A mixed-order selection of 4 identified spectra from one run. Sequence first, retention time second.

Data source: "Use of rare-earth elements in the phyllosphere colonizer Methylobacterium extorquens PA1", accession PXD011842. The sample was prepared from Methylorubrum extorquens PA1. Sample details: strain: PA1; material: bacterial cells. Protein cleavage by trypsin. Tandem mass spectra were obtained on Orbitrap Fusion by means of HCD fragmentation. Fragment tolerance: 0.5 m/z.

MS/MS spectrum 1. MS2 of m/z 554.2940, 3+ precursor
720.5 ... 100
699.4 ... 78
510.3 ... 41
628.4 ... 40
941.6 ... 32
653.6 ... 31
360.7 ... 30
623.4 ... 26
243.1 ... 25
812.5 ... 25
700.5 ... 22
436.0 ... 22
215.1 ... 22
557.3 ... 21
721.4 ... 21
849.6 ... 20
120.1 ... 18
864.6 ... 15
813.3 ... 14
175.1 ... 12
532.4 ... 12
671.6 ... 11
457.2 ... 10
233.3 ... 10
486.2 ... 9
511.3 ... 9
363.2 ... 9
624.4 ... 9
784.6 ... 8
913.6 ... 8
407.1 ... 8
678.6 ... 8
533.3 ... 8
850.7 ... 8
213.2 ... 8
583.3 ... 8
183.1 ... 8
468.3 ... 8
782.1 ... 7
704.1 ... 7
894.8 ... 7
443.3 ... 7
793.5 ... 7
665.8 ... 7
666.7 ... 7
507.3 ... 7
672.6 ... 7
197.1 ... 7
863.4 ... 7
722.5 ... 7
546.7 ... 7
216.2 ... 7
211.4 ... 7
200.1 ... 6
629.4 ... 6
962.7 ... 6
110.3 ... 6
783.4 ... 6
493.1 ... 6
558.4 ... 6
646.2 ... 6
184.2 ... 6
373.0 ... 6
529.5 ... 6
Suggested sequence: RVADDAALEPLFTSR (prob. 0.99)
Fragment matches:
720.5 ... 100 <y6>
699.4 ... 78 <b7>
510.3 ... 41 <y4>
628.4 ... 40 <b6>
941.6 ... 32 <b9>
653.6 ... 31 <unknown>
360.7 ... 30 <y6 2+>
623.4 ... 26 <y5>
243.1 ... 25 <unknown>
812.5 ... 25 <b8>
700.5 ... 22 <unknown>
436.0 ... 22 <unknown>
215.1 ... 22 <unknown>
557.3 ... 21 <b5>
721.4 ... 21 <y6 iso1>
849.6 ... 20 <y7>
120.1 ... 18 <immonium F>
864.6 ... 15 <unknown>
813.3 ... 14 <unknown>
175.1 ... 12 <y1>
532.4 ... 12 <unknown>
671.6 ... 11 <unknown>
457.2 ... 10 <unknown>
233.3 ... 10 <unknown>
486.2 ... 9 <unknown>
511.3 ... 9 <y4 iso1>
363.2 ... 9 <y3>
624.4 ... 9 <y5 iso1>
784.6 ... 8 <unknown>
913.6 ... 8 <unknown>
407.1 ... 8 <b8 2+>
678.6 ... 8 <unknown>
533.3 ... 8 <unknown>
850.7 ... 8 <y7 iso1>
213.2 ... 8 <unknown>
583.3 ... 8 <unknown>
183.1 ... 8 <unknown>
468.3 ... 8 <unknown>
782.1 ... 7 <unknown>
704.1 ... 7 <unknown>
894.8 ... 7 <unknown>
443.3 ... 7 <unknown>
793.5 ... 7 <unknown>
665.8 ... 7 <unknown>
666.7 ... 7 <unknown>
507.3 ... 7 <unknown>
672.6 ... 7 <unknown>
197.1 ... 7 <unknown>
863.4 ... 7 <unknown>
722.5 ... 7 <unknown>
546.7 ... 7 <unknown>
216.2 ... 7 <unknown>
211.4 ... 7 <unknown>
200.1 ... 6 <unknown>
629.4 ... 6 <b6 iso1>
962.7 ... 6 <y8>
110.3 ... 6 <unknown>
783.4 ... 6 <unknown>
493.1 ... 6 <unknown>
558.4 ... 6 <b5 iso1>
646.2 ... 6 <unknown>
184.2 ... 6 <unknown>
373.0 ... 6 <unknown>
529.5 ... 6 <unknown>
tR = 59.2 min

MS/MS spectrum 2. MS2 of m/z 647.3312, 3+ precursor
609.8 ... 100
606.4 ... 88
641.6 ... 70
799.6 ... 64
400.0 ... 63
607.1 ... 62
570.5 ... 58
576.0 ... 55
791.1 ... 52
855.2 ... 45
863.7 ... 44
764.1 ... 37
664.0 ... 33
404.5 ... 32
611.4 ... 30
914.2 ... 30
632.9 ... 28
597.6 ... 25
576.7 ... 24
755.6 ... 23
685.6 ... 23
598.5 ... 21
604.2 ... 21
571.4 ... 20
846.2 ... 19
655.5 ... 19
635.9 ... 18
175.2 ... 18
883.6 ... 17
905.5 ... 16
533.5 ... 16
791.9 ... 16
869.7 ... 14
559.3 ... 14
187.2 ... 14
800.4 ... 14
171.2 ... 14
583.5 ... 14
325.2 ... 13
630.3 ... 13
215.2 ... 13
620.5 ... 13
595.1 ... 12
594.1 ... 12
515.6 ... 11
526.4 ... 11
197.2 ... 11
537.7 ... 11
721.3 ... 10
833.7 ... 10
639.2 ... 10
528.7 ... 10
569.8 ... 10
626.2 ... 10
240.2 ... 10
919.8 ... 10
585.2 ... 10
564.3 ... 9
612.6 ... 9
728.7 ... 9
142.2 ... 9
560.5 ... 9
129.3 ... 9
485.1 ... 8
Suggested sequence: LTQAAEDC[Carbamidomethyl]PARRPEAVR (prob. 0.99)
Fragment matches:
609.8 ... 100 <y16 3+>
606.4 ... 88 <y10 2+>
641.6 ... 70 <precursor-H2O 3+>
799.6 ... 64 <y14 2+>
400.0 ... 63 <unknown>
607.1 ... 62 <unknown>
570.5 ... 58 <unknown>
576.0 ... 55 <y15 3+>
791.1 ... 52 <unknown>
855.2 ... 45 <unknown>
863.7 ... 44 <y15 2+>
764.1 ... 37 <y13 2+>
664.0 ... 33 <y11 2+>
404.5 ... 32 <unknown>
611.4 ... 30 <unknown>
914.2 ... 30 <y16 2+>
632.9 ... 28 <unknown>
597.6 ... 25 <unknown>
576.7 ... 24 <unknown>
755.6 ... 23 <unknown>
685.6 ... 23 <b12 2+>
598.5 ... 21 <unknown>
604.2 ... 21 <unknown>
571.4 ... 20 <unknown>
846.2 ... 19 <unknown>
655.5 ... 19 <unknown>
635.9 ... 18 <unknown>
175.2 ... 18 <y1>
883.6 ... 17 <y7 or b16 2+>
905.5 ... 16 <unknown>
533.5 ... 16 <y14 3+>
791.9 ... 16 <unknown>
869.7 ... 14 <unknown>
559.3 ... 14 <unknown>
187.2 ... 14 <a2>
800.4 ... 14 <unknown>
171.2 ... 14 <unknown>
583.5 ... 14 <unknown>
325.2 ... 13 <b3-H2O>
630.3 ... 13 <unknown>
215.2 ... 13 <b2>
620.5 ... 13 <unknown>
595.1 ... 12 <unknown>
594.1 ... 12 <unknown>
515.6 ... 11 <unknown>
526.4 ... 11 <y9 2+>
197.2 ... 11 <b2-H2O>
537.7 ... 11 <unknown>
721.3 ... 10 <unknown>
833.7 ... 10 <unknown>
639.2 ... 10 <unknown>
528.7 ... 10 <unknown>
569.8 ... 10 <unknown>
626.2 ... 10 <unknown>
240.2 ... 10 <unknown>
919.8 ... 10 <unknown>
585.2 ... 10 <unknown>
564.3 ... 9 <unknown>
612.6 ... 9 <unknown>
728.7 ... 9 <y12 2+>
142.2 ... 9 <unknown>
560.5 ... 9 <unknown>
129.3 ... 9 <unknown>
485.1 ... 8 <unknown>
tR = 18.7 min

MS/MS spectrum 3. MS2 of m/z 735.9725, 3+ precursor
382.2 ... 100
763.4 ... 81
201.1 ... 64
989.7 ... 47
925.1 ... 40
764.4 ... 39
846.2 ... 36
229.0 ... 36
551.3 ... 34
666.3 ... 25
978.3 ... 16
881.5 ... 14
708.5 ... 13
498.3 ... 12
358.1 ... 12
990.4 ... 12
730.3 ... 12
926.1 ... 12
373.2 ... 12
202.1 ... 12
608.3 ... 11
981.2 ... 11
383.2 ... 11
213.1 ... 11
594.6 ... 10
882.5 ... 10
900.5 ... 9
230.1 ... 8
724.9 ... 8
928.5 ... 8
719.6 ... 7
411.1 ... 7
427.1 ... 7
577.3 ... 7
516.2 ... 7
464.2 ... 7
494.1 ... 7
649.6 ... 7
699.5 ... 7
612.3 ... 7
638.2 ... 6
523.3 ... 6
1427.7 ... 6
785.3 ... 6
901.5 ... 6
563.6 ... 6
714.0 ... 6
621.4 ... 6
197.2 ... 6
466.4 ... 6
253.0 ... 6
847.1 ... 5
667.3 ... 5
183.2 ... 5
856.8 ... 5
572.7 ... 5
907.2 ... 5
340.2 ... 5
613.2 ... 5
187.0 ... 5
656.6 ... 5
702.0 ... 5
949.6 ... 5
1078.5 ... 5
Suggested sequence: DLESAPREDDEGEPDSSSRD (prob. 0.99)
Fragment matches:
382.2 ... 100 <y7 2+>
763.4 ... 81 <y7>
201.1 ... 64 <a2>
989.7 ... 47 <y18 2+>
925.1 ... 40 <y17 2+>
764.4 ... 39 <y7 iso1>
846.2 ... 36 <y15 2+>
229.0 ... 36 <b2>
551.3 ... 34 <y5>
666.3 ... 25 <y6>
978.3 ... 16 <unknown>
881.5 ... 14 <y16 2+>
708.5 ... 13 <unknown>
498.3 ... 12 <b5-H2O>
358.1 ... 12 <b3>
990.4 ... 12 <unknown>
730.3 ... 12 <precursor-H2O 3+>
926.1 ... 12 <unknown>
373.2 ... 12 <unknown>
202.1 ... 12 <unknown>
608.3 ... 11 <unknown>
981.2 ... 11 <unknown>
383.2 ... 11 <unknown>
213.1 ... 11 <unknown>
594.6 ... 10 <unknown>
882.5 ... 10 <unknown>
900.5 ... 9 <unknown>
230.1 ... 8 <unknown>
724.9 ... 8 <unknown>
928.5 ... 8 <unknown>
719.6 ... 7 <unknown>
411.1 ... 7 <unknown>
427.1 ... 7 <unknown>
577.3 ... 7 <unknown>
516.2 ... 7 <b5>
464.2 ... 7 <y4>
494.1 ... 7 <unknown>
649.6 ... 7 <unknown>
699.5 ... 7 <unknown>
612.3 ... 7 <unknown>
638.2 ... 6 <unknown>
523.3 ... 6 <unknown>
1427.7 ... 6 <unknown>
785.3 ... 6 <unknown>
901.5 ... 6 <unknown>
563.6 ... 6 <unknown>
714.0 ... 6 <unknown>
621.4 ... 6 <unknown>
197.2 ... 6 <unknown>
466.4 ... 6 <unknown>
253.0 ... 6 <unknown>
847.1 ... 5 <unknown>
667.3 ... 5 <y6 iso1>
183.2 ... 5 <unknown>
856.8 ... 5 <unknown>
572.7 ... 5 <unknown>
907.2 ... 5 <unknown>
340.2 ... 5 <b3-H2O>
613.2 ... 5 <unknown>
187.0 ... 5 <unknown>
656.6 ... 5 <unknown>
702.0 ... 5 <unknown>
949.6 ... 5 <unknown>
1078.5 ... 5 <y10>
tR = 29.6 min

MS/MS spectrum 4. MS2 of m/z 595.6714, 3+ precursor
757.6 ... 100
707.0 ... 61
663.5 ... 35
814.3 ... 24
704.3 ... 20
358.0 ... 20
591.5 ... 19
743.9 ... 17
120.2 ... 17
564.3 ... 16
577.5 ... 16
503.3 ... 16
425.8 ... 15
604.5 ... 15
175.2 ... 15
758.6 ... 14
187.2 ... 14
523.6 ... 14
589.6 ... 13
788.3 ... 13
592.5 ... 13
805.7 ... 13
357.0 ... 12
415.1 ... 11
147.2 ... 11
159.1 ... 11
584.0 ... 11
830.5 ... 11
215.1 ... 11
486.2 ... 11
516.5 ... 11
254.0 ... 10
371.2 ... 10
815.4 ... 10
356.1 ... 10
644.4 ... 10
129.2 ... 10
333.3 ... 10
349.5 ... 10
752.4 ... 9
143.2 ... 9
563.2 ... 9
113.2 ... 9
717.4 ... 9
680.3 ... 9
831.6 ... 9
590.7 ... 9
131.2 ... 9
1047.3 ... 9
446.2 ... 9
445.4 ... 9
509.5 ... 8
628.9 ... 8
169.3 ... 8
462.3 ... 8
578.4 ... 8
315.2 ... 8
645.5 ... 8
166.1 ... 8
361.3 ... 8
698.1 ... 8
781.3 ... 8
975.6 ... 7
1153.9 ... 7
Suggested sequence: GTLTSGGRPLAAVTGIWK (prob. 0.99)
Fragment matches:
757.6 ... 100 <y15 2+>
707.0 ... 61 <y14 2+>
663.5 ... 35 <y13 2+>
814.3 ... 24 <y16 2+>
704.3 ... 20 <unknown>
358.0 ... 20 <unknown>
591.5 ... 19 <b13 2+>
743.9 ... 17 <unknown>
120.2 ... 17 <unknown>
564.3 ... 16 <unknown>
577.5 ... 16 <unknown>
503.3 ... 16 <y4>
425.8 ... 15 <unknown>
604.5 ... 15 <y5>
175.2 ... 15 <unknown>
758.6 ... 14 <unknown>
187.2 ... 14 <unknown>
523.6 ... 14 <unknown>
589.6 ... 13 <unknown>
788.3 ... 13 <unknown>
592.5 ... 13 <unknown>
805.7 ... 13 <unknown>
357.0 ... 12 <unknown>
415.1 ... 11 <unknown>
147.2 ... 11 <y1>
159.1 ... 11 <unknown>
584.0 ... 11 <unknown>
830.5 ... 11 <unknown>
215.1 ... 11 <unknown>
486.2 ... 11 <unknown>
516.5 ... 11 <unknown>
254.0 ... 10 <unknown>
371.2 ... 10 <unknown>
815.4 ... 10 <unknown>
356.1 ... 10 <unknown>
644.4 ... 10 <unknown>
129.2 ... 10 <y1-H2O>
333.3 ... 10 <y2>
349.5 ... 10 <unknown>
752.4 ... 9 <unknown>
143.2 ... 9 <unknown>
563.2 ... 9 <unknown>
113.2 ... 9 <unknown>
717.4 ... 9 <unknown>
680.3 ... 9 <unknown>
831.6 ... 9 <unknown>
590.7 ... 9 <unknown>
131.2 ... 9 <a2>
1047.3 ... 9 <unknown>
446.2 ... 9 <y3>
445.4 ... 9 <unknown>
509.5 ... 8 <unknown>
628.9 ... 8 <unknown>
169.3 ... 8 <unknown>
462.3 ... 8 <unknown>
578.4 ... 8 <unknown>
315.2 ... 8 <y2-H2O>
645.5 ... 8 <unknown>
166.1 ... 8 <unknown>
361.3 ... 8 <unknown>
698.1 ... 8 <y14-H2O 2+>
781.3 ... 8 <unknown>
975.6 ... 7 <unknown>
1153.9 ... 7 <unknown>
tR = 62.9 min